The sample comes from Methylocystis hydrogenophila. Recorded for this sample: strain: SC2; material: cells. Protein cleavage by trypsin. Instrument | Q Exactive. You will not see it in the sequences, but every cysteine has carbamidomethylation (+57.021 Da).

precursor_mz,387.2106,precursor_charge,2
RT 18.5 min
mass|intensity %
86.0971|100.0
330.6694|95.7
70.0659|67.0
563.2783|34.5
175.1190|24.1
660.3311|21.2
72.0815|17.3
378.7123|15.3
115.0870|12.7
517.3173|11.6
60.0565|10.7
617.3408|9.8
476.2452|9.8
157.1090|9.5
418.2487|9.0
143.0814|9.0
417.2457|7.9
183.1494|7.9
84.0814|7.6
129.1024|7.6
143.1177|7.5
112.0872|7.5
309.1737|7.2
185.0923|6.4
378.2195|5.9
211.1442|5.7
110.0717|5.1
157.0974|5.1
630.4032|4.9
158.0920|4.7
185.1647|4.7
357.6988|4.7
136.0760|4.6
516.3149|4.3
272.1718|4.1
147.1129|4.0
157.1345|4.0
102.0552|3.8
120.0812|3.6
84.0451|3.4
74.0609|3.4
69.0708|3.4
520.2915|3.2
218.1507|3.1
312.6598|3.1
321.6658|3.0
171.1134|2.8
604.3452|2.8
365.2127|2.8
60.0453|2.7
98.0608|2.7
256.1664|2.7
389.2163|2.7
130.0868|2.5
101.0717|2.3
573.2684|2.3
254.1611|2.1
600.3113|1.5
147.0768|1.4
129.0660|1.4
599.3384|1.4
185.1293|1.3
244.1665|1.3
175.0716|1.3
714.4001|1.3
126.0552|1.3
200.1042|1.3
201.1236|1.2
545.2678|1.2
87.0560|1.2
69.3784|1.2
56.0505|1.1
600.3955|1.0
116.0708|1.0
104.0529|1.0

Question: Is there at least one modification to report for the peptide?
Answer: Nope.

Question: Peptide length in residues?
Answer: 7 residues in total.

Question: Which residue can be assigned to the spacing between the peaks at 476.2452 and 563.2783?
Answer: With a residue mass of 87.0320, serine (S) matches the gap of 87.0331.

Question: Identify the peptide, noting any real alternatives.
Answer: {"IPSSVDR": "95%"}

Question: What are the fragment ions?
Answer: immonium S (60.0453), immonium P (70.0659), immonium V (72.0815), immonium L/I (86.0971), immonium R-NH3 (112.0872), int SS-CO (147.0768), int PS-CO (157.0974), y_1-H2O (157.1090), y_1-NH3 (158.0920), int SS (175.0716), y_1 (175.1190), a_2 (183.1494), int PS (185.0923), b_2 (211.1442), y_6-H2O(2+) (321.6658), y_6(2+) (330.6694), y_3 (389.2163), y_4 (476.2452), y_5-H2O (545.2678), y_5 (563.2783), y_6 (660.3311)

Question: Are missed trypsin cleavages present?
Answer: Count: 0.

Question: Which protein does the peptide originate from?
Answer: RNA polymerase sigma-54 factor (rpoN2, A0A9W6LQ54, Methylocystis echinoides), residues 507 to 513 (not unique: other genes encoding it, 1).

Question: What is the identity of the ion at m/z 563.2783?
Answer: m/z 563.2783 is y_5: the last 5 residues (SSVDR), charge 1+.